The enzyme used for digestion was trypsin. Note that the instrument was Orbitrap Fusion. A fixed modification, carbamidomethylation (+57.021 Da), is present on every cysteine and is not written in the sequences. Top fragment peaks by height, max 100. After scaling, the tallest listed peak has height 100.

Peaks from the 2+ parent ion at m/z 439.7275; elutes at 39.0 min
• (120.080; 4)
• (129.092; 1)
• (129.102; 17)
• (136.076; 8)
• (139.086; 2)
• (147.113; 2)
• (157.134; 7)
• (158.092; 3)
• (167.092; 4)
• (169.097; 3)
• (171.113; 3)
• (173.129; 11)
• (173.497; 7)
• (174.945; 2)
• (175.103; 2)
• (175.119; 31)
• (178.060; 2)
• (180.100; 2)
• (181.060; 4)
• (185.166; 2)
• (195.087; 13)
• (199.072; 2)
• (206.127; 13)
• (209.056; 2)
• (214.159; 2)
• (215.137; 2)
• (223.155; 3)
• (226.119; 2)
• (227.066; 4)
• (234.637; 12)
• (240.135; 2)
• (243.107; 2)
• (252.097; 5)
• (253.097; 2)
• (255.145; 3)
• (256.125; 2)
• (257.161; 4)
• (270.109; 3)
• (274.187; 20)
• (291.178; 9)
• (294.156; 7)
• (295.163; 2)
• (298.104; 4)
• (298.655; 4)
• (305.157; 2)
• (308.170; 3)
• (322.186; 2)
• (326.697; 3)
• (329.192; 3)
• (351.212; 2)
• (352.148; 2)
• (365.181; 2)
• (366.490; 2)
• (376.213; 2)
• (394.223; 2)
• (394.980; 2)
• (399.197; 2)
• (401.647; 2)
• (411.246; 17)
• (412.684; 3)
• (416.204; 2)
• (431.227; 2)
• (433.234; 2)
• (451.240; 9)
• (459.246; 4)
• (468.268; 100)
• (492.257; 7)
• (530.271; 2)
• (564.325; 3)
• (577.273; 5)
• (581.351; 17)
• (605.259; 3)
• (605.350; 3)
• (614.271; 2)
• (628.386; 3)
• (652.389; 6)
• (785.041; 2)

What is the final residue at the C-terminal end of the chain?
Residue: arginine (R).

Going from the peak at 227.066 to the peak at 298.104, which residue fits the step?
With a residue mass of 71.037, alanine (A) matches the gap of 71.038.

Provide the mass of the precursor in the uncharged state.
The neutral mass is 877.440 Da, from (m/z − 1.00728) × 2.

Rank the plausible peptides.
[-17.0265]-QDALGHVR
Est. probability: 0.99

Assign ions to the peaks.
y1+: 175.119
y2+: 274.187
y3+: 411.246
y4+: 468.268
y4++: 234.637
y5+: 581.351
y5++: 291.178
y6+: 652.389
y6++: 326.697
b2+: 227.066
b3+: 298.104
y1-NH3+: 158.092
y2-NH3+: 257.161
y3-NH3+: 394.223
y4-NH3+: 451.240
y5-NH3+: 564.325
b2-H2O+: 209.056
a2+: 199.072
a3+: 270.109
internal-GH-CO: 167.092
internal-LG: 171.113
internal-GH: 195.087
internal-GHV: 294.156
internal-LGH: 308.170